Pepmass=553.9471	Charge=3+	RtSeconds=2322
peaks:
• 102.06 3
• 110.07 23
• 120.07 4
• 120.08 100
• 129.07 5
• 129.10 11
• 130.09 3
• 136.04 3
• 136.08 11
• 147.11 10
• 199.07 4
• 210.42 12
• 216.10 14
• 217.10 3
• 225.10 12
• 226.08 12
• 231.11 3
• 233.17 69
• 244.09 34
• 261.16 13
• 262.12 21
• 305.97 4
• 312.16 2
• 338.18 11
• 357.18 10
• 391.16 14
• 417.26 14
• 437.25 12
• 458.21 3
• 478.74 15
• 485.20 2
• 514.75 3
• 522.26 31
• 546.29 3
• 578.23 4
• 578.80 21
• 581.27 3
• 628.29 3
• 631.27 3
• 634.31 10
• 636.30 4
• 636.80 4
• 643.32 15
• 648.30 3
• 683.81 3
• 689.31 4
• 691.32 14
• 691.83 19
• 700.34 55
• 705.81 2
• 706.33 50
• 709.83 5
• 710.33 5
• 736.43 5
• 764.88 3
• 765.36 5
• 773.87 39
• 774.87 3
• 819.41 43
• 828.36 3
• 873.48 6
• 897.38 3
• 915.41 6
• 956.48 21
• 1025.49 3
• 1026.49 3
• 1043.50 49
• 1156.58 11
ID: IFNEISHIC(+57.02)ENRK (99%)
PTMs: carbamidomethylation on C9 | Formula: C71H114N22O22S | Share of listed intensity explained: 84% | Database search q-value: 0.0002 | Source protein: N-carbamoyl-L-amino acid hydrolase (CD630_20270, Q187Z4) | Location: 297-309 | Observed mass: 1658.819 Da
Peak annotations: immonium F 120.08, a2 233.17, y11^2 700.34, y5 706.33, y8 1043.50, y6 819.41, y12^2 773.87, internal-NE 244.09, y8^2 522.26, immonium H 110.07, y9^2 578.80, y7 956.48, internal-FN 262.12, y11-17^2 691.83, y7^2 478.74, y10^2 643.32, internal-FNE 391.16, internal-NE-28 216.10, y3 417.26, b2 261.16, internal-NE-18 226.08, internal-SH 225.10, internal-ISH 338.18, y1-18 129.10, y9 1156.58, y10-18^2 634.31, y1 147.11, internal-NEI 357.18, y12-17^2 765.36, y5-17 689.31, y8-17 1026.49, y12-18^2 764.88, y1-17 130.09, y8-18 1025.49, y4 546.29, immonium E 102.06

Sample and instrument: The analysed material came from Clostridioides difficile 630. Digestion enzyme: trypsin. Instrument: Q Exactive HF (fragmentation by HCD).